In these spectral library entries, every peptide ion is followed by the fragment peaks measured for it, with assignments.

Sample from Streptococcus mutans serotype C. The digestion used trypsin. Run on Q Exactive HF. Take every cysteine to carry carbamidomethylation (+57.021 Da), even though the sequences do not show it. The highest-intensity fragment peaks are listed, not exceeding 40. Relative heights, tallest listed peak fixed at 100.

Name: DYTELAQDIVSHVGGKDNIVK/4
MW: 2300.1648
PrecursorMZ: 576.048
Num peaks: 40
171.149 45
175.119 9
199.144 14
201.123 13
203.103 24 int(TE-CO)
225.099 8 int(SH)
231.097 33 int(TE)
232.140 8
233.092 8
244.092 8 int(QD)
246.181 10 y(2)
251.102 100 a(2)
255.109 9
279.097 15 b(2)
324.166 12 int(VSH)
344.182 9 int(TEL)
362.134 10 b(3)-H2O
369.198 12
491.175 9 b(4)-H2O
533.802 10 y(10)(2+)
539.307 18
626.853 18 y(12)(2+)
668.348 25
740.907 17 y(14)(2+)
781.430 25
782.433 30
796.427 15 y(15)-NH3(2+)
830.473 36 y(8)
840.457 13 y(16)(2+)
854.468 13
895.519 9
896.999 9 y(17)(2+)
929.541 18 y(9)
1008.555 14
1009.560 16
1054.581 9
1140.603 16
1141.602 24
1153.629 11 y(11)
1341.719 8
Assignment confidence: very strong, 99%

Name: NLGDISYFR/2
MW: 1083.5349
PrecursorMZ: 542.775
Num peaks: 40
84.081 5
86.097 62 imm(L/I)
87.056 5 a(1)
88.040 17 imm(D)
120.081 18 imm(F)
129.102 6
130.086 14
136.076 6 imm(Y)
138.091 4
141.102 7
147.113 4
155.118 17
157.097 4
175.107 9
175.120 8 y(1)
183.113 26
185.091 4
200.139 100 a(2)
203.102 5
211.108 6 b(2)-NH3
228.134 20 b(2)
233.165 4
286.139 6 int(LGD)
296.124 4
305.161 9 y(2)-NH3
322.187 4 y(2)
331.232 4
364.149 6
468.226 4 y(3)-NH3
485.251 6 y(3)
490.746 4
572.283 28 y(4)
623.340 11
685.366 46 y(5)
736.425 9
800.393 14 y(6)
839.405 4 y(7)-H2O
857.415 81 y(7)
883.489 9
980.481 13
Assignment confidence: very strong, 99%

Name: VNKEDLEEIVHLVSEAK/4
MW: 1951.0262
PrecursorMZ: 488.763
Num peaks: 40
136.075 25
143.118 26
147.113 57 y(1)
175.118 52
185.165 40
201.122 59 y(2)-NH3
209.092 34
215.139 27
215.874 73
218.150 100 y(2)
226.119 51
251.150 23 int(HL)
303.688 34
350.219 32 int(IVH)
372.181 28
392.221 55 y(7)(2+)
434.226 50 y(4)
453.740 31
478.603 21
482.604 30
526.308 42
527.787 43
533.292 60 y(5)
569.258 14 b(5)-NH3
586.284 28 b(5)
630.852 25
641.335 23
645.344 26
645.844 30
646.371 77 y(6)
660.357 14
660.856 21
666.848 26
667.351 29
675.361 89
783.435 77 y(7)
858.375 18
882.503 38 y(8)
884.463 13
1054.578 18
Assignment confidence: very strong, 99%